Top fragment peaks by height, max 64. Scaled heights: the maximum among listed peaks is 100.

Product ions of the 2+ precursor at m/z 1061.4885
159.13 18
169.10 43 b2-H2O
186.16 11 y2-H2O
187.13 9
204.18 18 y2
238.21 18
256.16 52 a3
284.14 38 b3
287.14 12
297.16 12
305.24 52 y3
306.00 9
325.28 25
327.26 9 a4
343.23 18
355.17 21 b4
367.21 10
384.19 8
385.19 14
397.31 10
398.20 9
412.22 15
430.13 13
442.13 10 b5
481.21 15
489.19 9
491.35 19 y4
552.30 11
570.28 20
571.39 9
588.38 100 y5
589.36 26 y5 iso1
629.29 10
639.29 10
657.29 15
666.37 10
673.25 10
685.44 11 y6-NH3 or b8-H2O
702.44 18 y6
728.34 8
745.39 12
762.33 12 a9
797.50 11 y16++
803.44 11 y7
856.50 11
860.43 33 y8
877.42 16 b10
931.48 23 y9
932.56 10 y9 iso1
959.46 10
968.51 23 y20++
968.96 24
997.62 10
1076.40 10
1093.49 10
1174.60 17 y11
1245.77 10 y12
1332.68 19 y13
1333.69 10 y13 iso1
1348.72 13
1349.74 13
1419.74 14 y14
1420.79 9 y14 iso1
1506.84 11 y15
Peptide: DAPASSSSSSADKAGTNPWTGK (0.99)
Mods: none
Formula: C87H136N26O36
Theoretical neutral mass: 2120.9611 Da
Share of listed intensity explained: 60%
Source protein: Uncharacterized protein (CHLRE_10g436550v5, A0A2K3DA85)
Protein positions: 278-299
Organism: Chlamydomonas reinhardtii

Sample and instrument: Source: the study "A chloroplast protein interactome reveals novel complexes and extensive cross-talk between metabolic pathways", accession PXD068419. The material is from Chlamydomonas reinhardtii. Recorded for this sample: material: cells; genotype: expressing Venus-3xFLAG-tagged chloroplast protein; treatment: anti-FLAG affinity purification; medium: TP medium, air bubbling, 150 umol photons m-2 s-1 light; extract: FLAG pull-down eluate, in-gel tryptic digest. enzyme=trypsin. Data acquired on Orbitrap Fusion Lumos. MS2 resolution: low (0.5 m/z tolerance).